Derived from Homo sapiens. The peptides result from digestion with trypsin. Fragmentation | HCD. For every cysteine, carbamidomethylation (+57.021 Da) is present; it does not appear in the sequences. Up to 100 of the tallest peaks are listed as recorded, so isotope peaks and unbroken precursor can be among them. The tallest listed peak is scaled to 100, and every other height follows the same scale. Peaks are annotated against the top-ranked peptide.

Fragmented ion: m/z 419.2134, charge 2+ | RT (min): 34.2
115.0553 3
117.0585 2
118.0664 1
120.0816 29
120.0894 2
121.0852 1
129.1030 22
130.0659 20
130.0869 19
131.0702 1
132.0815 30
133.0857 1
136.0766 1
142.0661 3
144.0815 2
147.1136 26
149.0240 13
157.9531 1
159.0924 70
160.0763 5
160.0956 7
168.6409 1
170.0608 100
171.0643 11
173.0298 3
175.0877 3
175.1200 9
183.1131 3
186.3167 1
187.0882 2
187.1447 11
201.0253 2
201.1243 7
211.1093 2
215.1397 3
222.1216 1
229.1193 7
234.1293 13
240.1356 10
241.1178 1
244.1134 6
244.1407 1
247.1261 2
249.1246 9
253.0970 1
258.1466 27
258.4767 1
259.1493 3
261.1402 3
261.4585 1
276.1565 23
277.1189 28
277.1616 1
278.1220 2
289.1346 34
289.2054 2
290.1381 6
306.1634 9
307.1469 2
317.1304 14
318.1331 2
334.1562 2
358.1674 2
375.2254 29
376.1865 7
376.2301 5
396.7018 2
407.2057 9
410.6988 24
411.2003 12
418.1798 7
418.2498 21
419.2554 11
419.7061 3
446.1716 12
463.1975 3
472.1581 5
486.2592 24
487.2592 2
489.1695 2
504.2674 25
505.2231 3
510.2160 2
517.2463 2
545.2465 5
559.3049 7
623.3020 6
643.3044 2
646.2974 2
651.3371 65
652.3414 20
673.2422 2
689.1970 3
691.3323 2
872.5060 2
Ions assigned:
147.1136  y1 +K
276.1565  y2 +E
375.2254  y3 +V
504.2674  y4 +E
651.3371  y5 +F
334.1562  b2 +WF
463.1975  b3 +E
129.1030  y1-H2O
130.0869  y1-NH3
258.1466  y2-H2O
486.2592  y4-H2O
306.1634  a2
410.6988  precursor-NH3(2+)
201.1243  int(EV-CO)
211.1093  int(EV-H2O)
229.1193  int(EV)
249.1246  int(FE-CO)
277.1189  int(FE)
376.1865  int(FEV)
120.0816  imm F
159.0924  imm W
121.0852  imm F iso1
160.0956  imm W iso1
259.1493  y2-H2O iso1
277.1616  y2 iso1
278.1220  int(FE) iso1
376.2301  y3 iso1
411.2003  precursor-NH3(2+) iso1
487.2592  y4-H2O iso1
652.3414  y5 iso1
Top hit: WFEVEK
Confidence: very strong
Could also be: nothing close
Precursor error: +6.4 ppm
Share of listed intensity explained: 54%
Protein's organism: Homo sapiens
Residues the ladder does not order: none